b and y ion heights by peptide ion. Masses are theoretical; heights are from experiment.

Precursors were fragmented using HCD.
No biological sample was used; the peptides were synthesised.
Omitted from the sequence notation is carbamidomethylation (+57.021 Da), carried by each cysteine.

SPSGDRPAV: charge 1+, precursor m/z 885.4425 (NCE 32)
286.18[22] y3;
442.28[70] y4;
444.17[9] b5;
600.27[100] b6;
701.36[9] y7;
768.36[13] b8

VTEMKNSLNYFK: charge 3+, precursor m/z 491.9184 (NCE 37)
147.11[83] y1;
201.12[35] b2;
294.18[94] y2;
330.17[9] b3;
457.24[45] y3;
461.21[4] b4;
507.27[24] y8 2+;
571.29[53] y4;
572.79[13] y9 2+;
684.37[21] y5;
687.84[6] y11 2+;
703.34[12] b6;
771.40[47] y6;
885.45[100] y7;
1013.54[33] y8;
1144.58[15] y9

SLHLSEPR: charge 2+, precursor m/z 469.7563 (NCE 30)
175.12[7] y1;
201.12[3] b2;
272.17[71] y2;
338.18[41] b3;
369.70[100] y6 2+;
401.21[2] y3;
426.24[4] y7 2+;
451.27[8] b4;
488.25[49] y4;
538.30[2] b5;
601.33[68] y5;
667.34[5] b6;
738.39[27] y6

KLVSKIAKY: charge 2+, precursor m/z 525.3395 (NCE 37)
182.08[45] y1;
242.19[27] b2;
310.18[67] y2;
341.25[23] b3;
381.21[46] y3;
428.29[100] b4;
434.80[12] b8 2+;
494.30[21] y4;
556.38[15] b5;
622.39[20] y5;
669.47[13] b6;
709.42[61] y6;
740.50[48] b7;
808.49[92] y7;
921.58[59] y8

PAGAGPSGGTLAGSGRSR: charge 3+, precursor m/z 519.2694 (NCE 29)
169.10[14] b2;
175.12[1] y1;
226.12[9] b3;
262.15[1] y2;
297.16[8] b4;
310.17[1] y6 2+;
345.69[1] y7 2+;
354.18[4] b5;
402.23[1] y8 2+;
451.23[1] b6;
481.26[1] y10 2+;
509.77[4] y11 2+;
538.26[1] b7;
553.29[3] y12 2+;
601.82[32] y13 2+;
619.33[1] y6;
630.33[53] y14 2+;
647.83[1] b16 2+;
665.84[14] y15 2+;
690.36[1] y7;
691.34[1] b17 2+;
694.36[100] y16 2+;
729.87[59] y17 2+;
753.35[1] b10;
803.45[1] y8;
866.44[1] b11

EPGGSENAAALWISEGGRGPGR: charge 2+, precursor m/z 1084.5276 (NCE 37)
175.12[19] y1;
329.19[12] y3;
386.21[37] y4;
428.18[7] b5;
656.36[20] y7;
713.88[7] y14 2+;
742.30[5] b8;
749.40[7] y15 2+;
806.42[19] y16 2+;
942.97[7] y19 2+;
971.48[13] y20 2+;
1020.01[100] y21 2+;
1171.60[8] y11;
1284.68[9] y12

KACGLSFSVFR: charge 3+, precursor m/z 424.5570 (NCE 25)
175.12[9] y1;
200.14[2] b2;
209.10[1] b4 2+;
211.13[3] y3 2+;
254.65[6] y4 2+;
265.64[1] b5 2+;
309.16[8] b6 2+;
322.19[37] y2;
328.18[9] y5 2+;
371.70[2] y6 2+;
417.19[21] b4;
421.26[39] y3;
426.21[3] b8 2+;
508.29[100] y4;
530.28[27] b5;
617.31[37] b6;
655.36[20] y5;
742.39[12] y6;
764.38[11] b7;
851.41[3] b8